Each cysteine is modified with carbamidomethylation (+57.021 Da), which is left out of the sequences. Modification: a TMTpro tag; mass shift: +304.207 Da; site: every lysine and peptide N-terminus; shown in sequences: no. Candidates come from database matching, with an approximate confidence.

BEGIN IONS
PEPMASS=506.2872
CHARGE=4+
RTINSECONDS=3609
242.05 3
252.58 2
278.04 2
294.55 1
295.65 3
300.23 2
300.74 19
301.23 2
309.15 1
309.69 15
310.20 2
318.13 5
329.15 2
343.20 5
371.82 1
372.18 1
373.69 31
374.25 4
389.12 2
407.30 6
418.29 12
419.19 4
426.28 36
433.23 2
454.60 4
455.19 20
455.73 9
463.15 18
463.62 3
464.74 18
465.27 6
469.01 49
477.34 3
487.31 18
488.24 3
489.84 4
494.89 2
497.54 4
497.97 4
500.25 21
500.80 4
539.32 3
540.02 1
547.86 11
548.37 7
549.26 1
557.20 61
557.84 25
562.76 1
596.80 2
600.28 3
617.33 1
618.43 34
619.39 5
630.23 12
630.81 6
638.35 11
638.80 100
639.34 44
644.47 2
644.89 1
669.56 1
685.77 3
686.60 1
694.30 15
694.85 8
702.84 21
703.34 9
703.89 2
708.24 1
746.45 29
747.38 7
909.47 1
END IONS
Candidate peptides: {"ISIQYNADQPHK": "firm, 99%"}
Formula: C78[13C]14H146N20[15N]4O26
Precursor error: +0.3 ppm
Matched intensity: 63%
Cleavages seen: 8 of 11
Source protein: Dipeptide-binding ABC transporter, periplasmic substrate-binding component (KY5_5211, A0A291QEU3)
Species: Streptomyces formicae
Ions assigned: 309.69 b3^2 | 343.20 y3^2 | 373.69 b4^2 | 407.30 y4^2 | 418.29 b1 | 419.19 b1 isotope | 426.28 y8^3 | 464.74 y5^2 | 469.01 y9^3 | 477.34 a2 | 487.31 b2-H2O | 488.24 b2-H2O isotope | 500.25 y6^2 | 547.86 b7^2 | 557.20 y7^2 | 618.43 b3 | 619.39 b3 isotope | 638.80 y8^2 | 702.84 y9^2 | 746.45 b4 | 747.38 b4 isotope

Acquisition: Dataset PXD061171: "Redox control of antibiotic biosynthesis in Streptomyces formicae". Source organism: Streptomyces formicae. Digestion enzyme: trypsin. Peptides were fragmented with CID and the spectra were recorded on Orbitrap Eclipse. Fragment masses are of low resolution, good to about 0.5 m/z.